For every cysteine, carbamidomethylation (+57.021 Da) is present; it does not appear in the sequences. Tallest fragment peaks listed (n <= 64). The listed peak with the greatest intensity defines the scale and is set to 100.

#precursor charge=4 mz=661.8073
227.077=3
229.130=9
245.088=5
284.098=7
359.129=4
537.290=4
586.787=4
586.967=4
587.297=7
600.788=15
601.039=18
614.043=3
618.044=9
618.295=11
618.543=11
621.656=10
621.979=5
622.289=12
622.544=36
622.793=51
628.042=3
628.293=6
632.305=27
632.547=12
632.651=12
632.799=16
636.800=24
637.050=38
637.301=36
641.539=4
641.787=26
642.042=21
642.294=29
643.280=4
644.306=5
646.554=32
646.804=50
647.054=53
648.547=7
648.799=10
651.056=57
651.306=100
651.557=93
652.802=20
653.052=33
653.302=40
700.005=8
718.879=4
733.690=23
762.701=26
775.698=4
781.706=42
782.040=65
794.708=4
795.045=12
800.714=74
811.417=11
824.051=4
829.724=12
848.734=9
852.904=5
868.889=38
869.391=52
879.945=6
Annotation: y9++ at 537.290, y12++ at 718.879, y15++ at 811.417, y16++ at 879.945, y16+++ at 586.967, y17+++ at 632.651, y19+++ at 700.005, y20+++ at 733.690, y21+++ at 762.701, y22+++ at 781.706, y23+++ at 800.714, y23++++ at 600.788, y24+++ at 829.724, y24++++ at 622.544, y25+++ at 848.734, y25++++ at 636.800, b3 at 245.088, b5 at 359.129, b3-H2O at 227.077, b4-H2O at 284.098, y16+++ M+1 at 587.297, y23++++ M+1 at 601.039, y24++++ M+1 at 622.793, y25++++ M+1 at 637.050, y25++++ M+2 at 637.301, y22+++ M+1 at 782.040
Top hit: (+43.01)-GGSGGSTDSHHGGASYIPERTSSLQR
Probability correct: 0.30

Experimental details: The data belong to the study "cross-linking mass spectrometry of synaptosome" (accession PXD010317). Species of origin: Mus musculus. Experimental condition: run type: fraction series; strain: C57BL/6; material: hippocampus; extract: synaptosome fraction; treatment: DSSO cross-linking; fraction: SCX fraction 17. Proteins were proteolysed with trypsin. Spectra were acquired by CID fragmentation; the instrument was LTQ Orbitrap Elite.